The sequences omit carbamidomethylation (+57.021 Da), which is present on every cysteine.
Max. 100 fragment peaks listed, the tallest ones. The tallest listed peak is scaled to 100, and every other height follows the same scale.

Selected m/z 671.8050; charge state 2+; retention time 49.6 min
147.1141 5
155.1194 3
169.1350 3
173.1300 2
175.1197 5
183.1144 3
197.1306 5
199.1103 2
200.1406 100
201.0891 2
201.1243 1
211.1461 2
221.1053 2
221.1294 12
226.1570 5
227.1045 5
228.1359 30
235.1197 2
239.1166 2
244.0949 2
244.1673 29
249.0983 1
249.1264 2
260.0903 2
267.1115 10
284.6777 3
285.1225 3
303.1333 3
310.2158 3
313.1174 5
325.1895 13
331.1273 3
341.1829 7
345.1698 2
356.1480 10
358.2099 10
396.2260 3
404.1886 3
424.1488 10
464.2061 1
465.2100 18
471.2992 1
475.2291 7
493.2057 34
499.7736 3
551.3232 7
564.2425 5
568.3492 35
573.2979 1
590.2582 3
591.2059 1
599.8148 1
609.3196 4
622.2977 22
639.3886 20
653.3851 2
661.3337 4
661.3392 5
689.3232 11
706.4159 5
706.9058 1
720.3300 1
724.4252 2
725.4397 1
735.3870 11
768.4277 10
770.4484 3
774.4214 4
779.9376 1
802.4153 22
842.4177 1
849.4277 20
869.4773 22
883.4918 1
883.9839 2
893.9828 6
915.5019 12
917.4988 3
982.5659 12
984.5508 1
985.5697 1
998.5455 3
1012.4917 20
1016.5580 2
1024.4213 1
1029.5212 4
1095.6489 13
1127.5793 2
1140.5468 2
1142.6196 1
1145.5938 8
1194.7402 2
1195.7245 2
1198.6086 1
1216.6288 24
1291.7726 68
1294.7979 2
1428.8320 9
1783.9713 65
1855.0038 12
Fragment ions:
mz,ion
175.1197,y1+
260.0903,b3+
303.1333,a4+
313.1174,b4-H2O+
331.1273,b4+
404.1886,y3+
475.2291,y4+
591.2059,b6-NH3+
622.2977,y5+
735.3870,y6+
849.4277,y7+
1012.4917,y8+
1140.5468,y10+
Suggested sequence: SN[Deamidated]GAYNIFANDR
Confidence: highly likely, 90%
Molecular formula: C57H83N17O21
Theoretical neutral mass: 1341.5949 Da
Precursor error: +0.4 ppm
Explained intensity: 12%
Backbone bonds with an ion: 9 of 11
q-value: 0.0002
Protein: Nidogen-1 (NID1, P14543)
Residues: 232-243
Neutral mass: 1341.595 Da
Order taken from the database: S1-N2, N10-D11

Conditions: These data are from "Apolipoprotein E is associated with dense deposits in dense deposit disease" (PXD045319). Taxon: Homo sapiens. Experimental condition: material: laser-microdissected glomeruli (FFPE kidney biopsy); clinical group: C3 glomerulonephritis. Proteins were subjected to digestion with trypsin.